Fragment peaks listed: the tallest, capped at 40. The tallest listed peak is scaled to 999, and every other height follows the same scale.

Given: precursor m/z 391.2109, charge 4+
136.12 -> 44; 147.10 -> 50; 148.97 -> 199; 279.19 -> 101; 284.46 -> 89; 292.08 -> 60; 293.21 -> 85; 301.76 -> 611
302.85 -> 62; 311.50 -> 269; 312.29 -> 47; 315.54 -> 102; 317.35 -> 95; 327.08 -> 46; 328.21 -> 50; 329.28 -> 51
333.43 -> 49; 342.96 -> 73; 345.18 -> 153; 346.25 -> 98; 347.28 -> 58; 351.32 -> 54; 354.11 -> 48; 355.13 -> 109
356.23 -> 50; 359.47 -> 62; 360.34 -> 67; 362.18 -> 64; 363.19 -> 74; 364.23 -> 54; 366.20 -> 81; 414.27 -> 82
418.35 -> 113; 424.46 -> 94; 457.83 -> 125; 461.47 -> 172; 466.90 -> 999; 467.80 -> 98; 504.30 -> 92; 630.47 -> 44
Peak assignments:
  147.10 y1
  292.08 b2
  317.35 y6^2+
  418.35 y8^2+
  424.46 y12^3+
  457.83 y9-H2O^2+
  461.47 y4
  466.90 y9^2+
  630.47 b5
Candidate: YQKPIPSDGDKVSK
Match confidence: secure
Modifications: none | Formula: C69H112N18O23 | Precursor error: -0.2 ppm | Share of listed intensity explained: 36% | Cleavages seen: 6 of 13 | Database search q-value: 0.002 | Protein match: RRM domain-containing protein (TCDM_01271, V5BZ70) | Position in protein: 205-218 | Organism: Trypanosoma cruzi | Observed mass: 1560.814 Da

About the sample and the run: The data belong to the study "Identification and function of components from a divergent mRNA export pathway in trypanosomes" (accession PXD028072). The origin of the sample is Trypanosoma cruzi Dm28c. Conditions of this sample: strain: Dm28c; treatment: pull-down bait TcSub2. Proteolysis was carried out with trypsin. Recorded on LTQ Orbitrap XL ETD. Fragment m/z values are accurate only to about 0.5.